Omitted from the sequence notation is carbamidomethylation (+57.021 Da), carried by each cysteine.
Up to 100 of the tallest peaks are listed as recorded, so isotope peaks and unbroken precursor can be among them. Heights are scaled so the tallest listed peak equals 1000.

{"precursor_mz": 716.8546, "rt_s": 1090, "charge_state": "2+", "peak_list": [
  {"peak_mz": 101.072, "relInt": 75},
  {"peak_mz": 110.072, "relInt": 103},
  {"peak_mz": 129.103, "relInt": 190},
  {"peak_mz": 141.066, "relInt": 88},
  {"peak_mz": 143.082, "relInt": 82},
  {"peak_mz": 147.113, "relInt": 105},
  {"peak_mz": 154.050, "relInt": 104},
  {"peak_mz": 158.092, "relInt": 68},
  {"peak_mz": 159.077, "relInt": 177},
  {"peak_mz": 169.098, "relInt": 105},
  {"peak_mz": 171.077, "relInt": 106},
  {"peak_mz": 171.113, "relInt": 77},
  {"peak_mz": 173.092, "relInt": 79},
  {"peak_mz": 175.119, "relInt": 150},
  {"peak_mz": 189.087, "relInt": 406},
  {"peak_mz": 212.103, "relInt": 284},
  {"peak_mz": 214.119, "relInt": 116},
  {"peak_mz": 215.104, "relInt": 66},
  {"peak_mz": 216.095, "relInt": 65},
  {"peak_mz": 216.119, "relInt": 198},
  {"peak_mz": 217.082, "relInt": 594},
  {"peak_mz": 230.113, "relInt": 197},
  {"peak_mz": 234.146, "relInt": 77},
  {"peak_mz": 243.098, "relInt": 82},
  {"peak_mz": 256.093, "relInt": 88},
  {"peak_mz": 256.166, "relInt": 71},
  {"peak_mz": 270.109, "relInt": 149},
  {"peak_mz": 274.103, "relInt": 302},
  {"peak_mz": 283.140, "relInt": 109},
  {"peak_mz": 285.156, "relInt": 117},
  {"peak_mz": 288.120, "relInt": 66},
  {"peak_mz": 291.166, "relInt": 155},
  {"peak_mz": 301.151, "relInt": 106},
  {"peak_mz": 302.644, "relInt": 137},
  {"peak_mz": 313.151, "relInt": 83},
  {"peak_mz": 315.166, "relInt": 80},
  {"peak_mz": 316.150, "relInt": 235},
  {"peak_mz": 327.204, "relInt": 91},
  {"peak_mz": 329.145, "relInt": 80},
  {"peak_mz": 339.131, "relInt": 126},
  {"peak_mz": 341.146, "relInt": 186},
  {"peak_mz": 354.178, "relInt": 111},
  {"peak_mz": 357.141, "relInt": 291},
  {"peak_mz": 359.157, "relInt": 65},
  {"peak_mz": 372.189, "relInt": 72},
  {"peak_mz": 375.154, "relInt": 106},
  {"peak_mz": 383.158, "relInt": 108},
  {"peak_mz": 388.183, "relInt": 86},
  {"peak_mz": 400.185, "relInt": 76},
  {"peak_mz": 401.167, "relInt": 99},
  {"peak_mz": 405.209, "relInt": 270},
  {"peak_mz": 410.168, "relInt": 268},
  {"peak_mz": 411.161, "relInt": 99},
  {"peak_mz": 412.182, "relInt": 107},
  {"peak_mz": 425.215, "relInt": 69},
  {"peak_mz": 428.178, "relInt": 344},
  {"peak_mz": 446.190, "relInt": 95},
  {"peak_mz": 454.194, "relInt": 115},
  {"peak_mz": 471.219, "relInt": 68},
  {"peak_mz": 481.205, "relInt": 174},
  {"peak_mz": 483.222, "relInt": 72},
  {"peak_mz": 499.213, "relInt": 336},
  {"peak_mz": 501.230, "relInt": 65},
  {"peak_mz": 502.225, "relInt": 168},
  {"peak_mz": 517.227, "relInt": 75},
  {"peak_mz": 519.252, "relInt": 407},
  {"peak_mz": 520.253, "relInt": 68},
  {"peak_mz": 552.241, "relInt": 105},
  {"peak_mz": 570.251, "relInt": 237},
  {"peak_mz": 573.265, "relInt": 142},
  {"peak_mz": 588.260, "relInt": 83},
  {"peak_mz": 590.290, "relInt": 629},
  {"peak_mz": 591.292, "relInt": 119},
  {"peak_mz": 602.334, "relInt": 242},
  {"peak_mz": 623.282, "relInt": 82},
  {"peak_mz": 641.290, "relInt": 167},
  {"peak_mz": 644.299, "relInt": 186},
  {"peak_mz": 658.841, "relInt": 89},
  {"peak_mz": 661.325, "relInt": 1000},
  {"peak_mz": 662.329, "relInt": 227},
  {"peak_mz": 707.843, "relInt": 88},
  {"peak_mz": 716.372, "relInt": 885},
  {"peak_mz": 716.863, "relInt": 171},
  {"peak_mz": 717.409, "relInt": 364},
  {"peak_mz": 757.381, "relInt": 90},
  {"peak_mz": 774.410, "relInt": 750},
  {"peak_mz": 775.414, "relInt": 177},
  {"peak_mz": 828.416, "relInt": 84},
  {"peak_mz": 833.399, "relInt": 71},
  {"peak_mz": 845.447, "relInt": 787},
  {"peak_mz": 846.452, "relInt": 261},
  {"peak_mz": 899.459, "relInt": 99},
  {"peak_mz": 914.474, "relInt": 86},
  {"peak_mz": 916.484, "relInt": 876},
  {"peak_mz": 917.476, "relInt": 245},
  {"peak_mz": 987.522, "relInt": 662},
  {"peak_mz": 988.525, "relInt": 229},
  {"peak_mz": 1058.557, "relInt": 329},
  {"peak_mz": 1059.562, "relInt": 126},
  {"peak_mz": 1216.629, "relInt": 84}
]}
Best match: SEGTAAAAIAANNGSK (prob. 99%)
Mods: none | Theoretical neutral mass: 1431.6954 Da | Precursor mass error: -0.5 ppm | Protein: non-specific serine/threonine protein kinase (EmuJ_000457900, A0A068XY46) | Stretches of unproven order: S1-E2
Peak assignments:
y1-H2O: 129.103
GT-H2O internal: 141.066
AA internal: 143.082
y1: 147.113
GT internal: 159.077
TA internal: 173.092
a2: 189.087
GTA-H2O internal: 212.103
AAA internal: 214.119
b2: 217.082
GTA internal: 230.113
y2: 234.146
b3-H2O: 256.093
AAI internal: 256.166
EGT-H2O internal: 270.109
b3: 274.103
AAAA internal: 285.156
EGT internal: 288.120
y3: 291.166
GTAA internal: 301.151
TAAA internal: 315.166
AAAI internal: 327.204
b4-H2O: 357.141
EGTA internal: 359.157
b4: 375.154
y4-NH3: 388.183
y4: 405.209
b5-H2O: 428.178
b5: 446.190
b6-H2O: 499.213
y5-NH3: 502.225
b6: 517.227
y5: 519.252
y5 13C: 520.253
b7-H2O: 570.251
y6-NH3: 573.265
b7: 588.260
y6: 590.290
y6 13C: 591.292
b8-H2O: 641.290
y7-NH3: 644.299
y7: 661.325
y7 13C: 662.329
y8-NH3: 757.381
y8: 774.410
y8 13C: 775.414
y9-NH3: 828.416
y9: 845.447
y9 13C: 846.452
y10-NH3: 899.459
y10: 916.484
y11: 987.522
y11 13C: 988.525
y12: 1058.557
y12 13C: 1059.562
y14: 1216.629

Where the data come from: The material is from Echinococcus multilocularis. Conditions of this sample: material: metacestode vesicle tissue; method: nanoLC C18, Q Exactive, data-dependent label-free. The protease used was trypsin. Fragmentation by HCD.